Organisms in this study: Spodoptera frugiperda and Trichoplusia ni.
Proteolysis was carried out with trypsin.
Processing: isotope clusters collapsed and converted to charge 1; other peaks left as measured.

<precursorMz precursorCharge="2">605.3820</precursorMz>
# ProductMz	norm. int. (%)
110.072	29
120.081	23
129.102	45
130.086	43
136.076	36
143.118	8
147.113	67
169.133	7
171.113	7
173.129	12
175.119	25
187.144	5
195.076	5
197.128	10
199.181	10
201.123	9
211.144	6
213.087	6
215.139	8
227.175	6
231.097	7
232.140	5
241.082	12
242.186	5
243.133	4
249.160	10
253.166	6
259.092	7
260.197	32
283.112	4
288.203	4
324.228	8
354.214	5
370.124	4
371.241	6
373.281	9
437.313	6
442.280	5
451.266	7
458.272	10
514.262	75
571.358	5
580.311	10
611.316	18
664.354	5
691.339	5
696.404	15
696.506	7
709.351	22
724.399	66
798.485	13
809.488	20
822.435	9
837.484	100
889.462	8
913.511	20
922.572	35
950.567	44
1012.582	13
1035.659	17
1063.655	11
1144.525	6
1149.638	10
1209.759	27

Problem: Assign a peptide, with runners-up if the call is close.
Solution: IREDPLLLIK
Estimated confidence: 99%

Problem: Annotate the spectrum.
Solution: 129.102 is y1-H2O | 130.086 is y1-NH3 | 147.113 is y1 | 199.181 is int. LL-CO | 211.144 is int. PL | 213.087 is int. DP | 227.175 is int. LL | 242.186 is y2-H2O | 253.166 is b2-NH3 | 260.197 is y2 | 324.228 is int. PLL | 371.241 is a3 | 373.281 is y3 | 437.313 is int. PLLL | 514.262 is b4 | 611.316 is b5 | 696.404 is a6 | 696.506 is y6 | 724.399 is b6 | 809.488 is a7 | 837.484 is b7 | 922.572 is a8 | 950.567 is b8 | 1035.659 is a9 | 1063.655 is b9 | 1209.759 is precursor